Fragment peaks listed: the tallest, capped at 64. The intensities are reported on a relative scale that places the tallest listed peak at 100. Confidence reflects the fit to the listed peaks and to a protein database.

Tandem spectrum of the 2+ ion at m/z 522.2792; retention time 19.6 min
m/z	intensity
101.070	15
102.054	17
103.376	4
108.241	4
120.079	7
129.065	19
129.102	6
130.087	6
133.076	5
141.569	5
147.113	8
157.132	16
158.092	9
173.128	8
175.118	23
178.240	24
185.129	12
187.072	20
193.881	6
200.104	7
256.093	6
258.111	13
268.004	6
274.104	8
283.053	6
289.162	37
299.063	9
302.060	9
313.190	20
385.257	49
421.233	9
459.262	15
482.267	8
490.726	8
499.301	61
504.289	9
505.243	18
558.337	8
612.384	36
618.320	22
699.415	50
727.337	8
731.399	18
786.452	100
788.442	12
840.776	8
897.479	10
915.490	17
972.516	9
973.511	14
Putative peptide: AGESSINPLR, 99%
Elemental formula: C43H74N14O16
Theoretical neutral mass: 1042.5407 Da
Precursor mass error: +3.0 ppm
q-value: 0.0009
Measured neutral mass: 1042.544 Da
Residues the ladder does not order: P8-L9
Peak assignments:
- 101.07: a2
- 102.05: imm E
- 129.07: b2
- 158.09: y1-NH3
- 175.12: y1
- 187.07: internal-GE
- 256.09: internal-GES-H2O
- 258.11: b3
- 274.10: internal-GES
- 385.26: y3
- 482.27: y4-NH3
- 499.30: y4
- 612.38: y5
- 699.42: y6
- 786.45: y7
- 897.48: y8-H2O
- 915.49: y8
- 972.52: y9

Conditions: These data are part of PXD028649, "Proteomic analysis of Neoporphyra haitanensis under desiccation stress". Derived from Pyropia haitanensis. Recorded for this sample: material: thalli; treatment: hydrated (control). Proteolysis was carried out with trypsin. Fragmentation: HCD; instrument: Orbitrap Fusion Lumos.